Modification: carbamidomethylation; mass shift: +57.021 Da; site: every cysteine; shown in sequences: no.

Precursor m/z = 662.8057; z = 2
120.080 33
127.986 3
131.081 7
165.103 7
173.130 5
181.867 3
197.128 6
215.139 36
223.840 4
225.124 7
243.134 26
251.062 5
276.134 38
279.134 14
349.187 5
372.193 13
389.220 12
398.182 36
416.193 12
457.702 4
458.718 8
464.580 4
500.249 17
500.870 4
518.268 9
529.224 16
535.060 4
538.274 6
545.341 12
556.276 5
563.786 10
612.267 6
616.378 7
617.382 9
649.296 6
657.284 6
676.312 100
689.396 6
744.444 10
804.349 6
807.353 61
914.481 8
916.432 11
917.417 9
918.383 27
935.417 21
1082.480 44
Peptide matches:
1) ELFQMPYHPY: 99%
Molecular formula: C64H85N13O16S | Calculated monoisotopic mass: 1323.5958 Da | Precursor mass error: +0.8 ppm | Protein match: Glutathione import ATP-binding protein GsiA (gsiA2, A0A0D8FYC1) | Position in protein: 240-249 | Organism: Ferrimicrobium acidiphilum | Measured neutral mass: 1323.597 Da | Order taken from the database: E1-L2, P6-Y7, P9-Y10
Identified fragments: 120.080 -> imm(F), 215.139 -> a2, 225.124 -> b2-H2O, 243.134 -> b2, 276.134 -> internal FQ, 279.134 -> y2, 372.193 -> b3-H2O, 389.220 -> internal LFQ, 398.182 -> y3-H2O, 416.193 -> y3, 500.249 -> b4-H2O, 518.268 -> b4, 529.224 -> internal MPYH, 649.296 -> b5, 676.312 -> y5, 807.353 -> y6, 918.383 -> y7-NH3, 935.417 -> y7, 1082.480 -> y8

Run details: Organism of origin: Ferrimicrobium acidiphilum DSM 19497. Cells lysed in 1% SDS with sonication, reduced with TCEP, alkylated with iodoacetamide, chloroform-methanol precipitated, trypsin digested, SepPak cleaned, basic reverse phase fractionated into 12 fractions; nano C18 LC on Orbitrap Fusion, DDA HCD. Sample details: strain: DSM 19497; material: cells. The digesting enzyme was trypsin. Instrument = Orbitrap Fusion; fragmentation = HCD.